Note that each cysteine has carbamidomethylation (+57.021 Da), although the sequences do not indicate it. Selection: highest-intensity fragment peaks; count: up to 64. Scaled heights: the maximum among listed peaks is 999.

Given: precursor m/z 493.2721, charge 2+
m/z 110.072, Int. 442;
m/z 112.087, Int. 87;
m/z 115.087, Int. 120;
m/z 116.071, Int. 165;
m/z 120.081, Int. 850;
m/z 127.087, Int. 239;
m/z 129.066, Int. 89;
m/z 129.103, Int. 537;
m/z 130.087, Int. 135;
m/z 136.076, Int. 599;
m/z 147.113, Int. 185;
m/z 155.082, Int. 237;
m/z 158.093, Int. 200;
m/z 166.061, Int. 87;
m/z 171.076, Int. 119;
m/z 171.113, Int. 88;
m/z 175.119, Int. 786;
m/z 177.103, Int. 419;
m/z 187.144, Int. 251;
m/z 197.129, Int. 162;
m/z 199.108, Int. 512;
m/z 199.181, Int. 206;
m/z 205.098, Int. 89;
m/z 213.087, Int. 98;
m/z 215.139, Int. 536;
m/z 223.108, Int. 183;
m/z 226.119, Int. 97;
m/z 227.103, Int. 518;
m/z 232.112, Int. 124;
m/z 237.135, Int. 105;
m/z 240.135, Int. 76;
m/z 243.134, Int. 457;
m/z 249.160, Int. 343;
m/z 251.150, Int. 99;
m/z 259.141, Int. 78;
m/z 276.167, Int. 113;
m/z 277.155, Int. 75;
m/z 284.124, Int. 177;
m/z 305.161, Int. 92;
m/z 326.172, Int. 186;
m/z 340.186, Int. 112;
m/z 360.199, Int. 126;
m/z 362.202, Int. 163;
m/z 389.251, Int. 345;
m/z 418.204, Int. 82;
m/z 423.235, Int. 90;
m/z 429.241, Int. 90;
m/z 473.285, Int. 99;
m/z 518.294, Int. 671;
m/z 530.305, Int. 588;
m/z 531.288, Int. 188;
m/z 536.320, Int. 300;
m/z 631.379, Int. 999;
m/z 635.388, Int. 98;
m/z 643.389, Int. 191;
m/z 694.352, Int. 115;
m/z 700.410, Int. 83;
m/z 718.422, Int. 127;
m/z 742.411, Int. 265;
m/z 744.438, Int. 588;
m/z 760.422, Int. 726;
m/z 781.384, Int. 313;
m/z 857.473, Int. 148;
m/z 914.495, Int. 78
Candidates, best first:
* AGPELELTR | 99%
Molecular formula: C42H72N12O15
Theoretical neutral mass: 984.5240 Da
Precursor mass error: +5.7 ppm
Matched intensity: 31%
From protein: Conserved oligomeric Golgi complex subunit 7 (Cog7, Q3UM29)
Protein positions: 305-313
Taxon: Mus musculus
Precursor neutral mass: 984.530 Da
Residues the ladder does not order: none
Fragment ions:
- 112.087: imm(R-NH3)
- 129.066: b2
- 158.093: y1-NH3
- 175.119: y1
- 226.119: b3
- 259.141: y2-NH3
- 276.167: y2
- 284.124: internal-GPE
- 340.186: internal-PEL
- 389.251: y3
- 429.241: y7 2+
- 518.294: y4
- 631.379: y5
- 742.411: y6-H2O
- 760.422: y6
- 857.473: y7
- 914.495: y8

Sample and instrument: Sample organism: Mus musculus. Recorded for this sample: strain: C57BL/6J; material: isolated lung alveolar type 2 cells; genotype: Sftpc I73T knock-in with Emc3 deletion in AT2 cells (I73T/CreERT;Emc3 flox/flox). The protein sample was treated with trypsin for digestion. MS instrument: Q Exactive HF | fragmentation: HCD.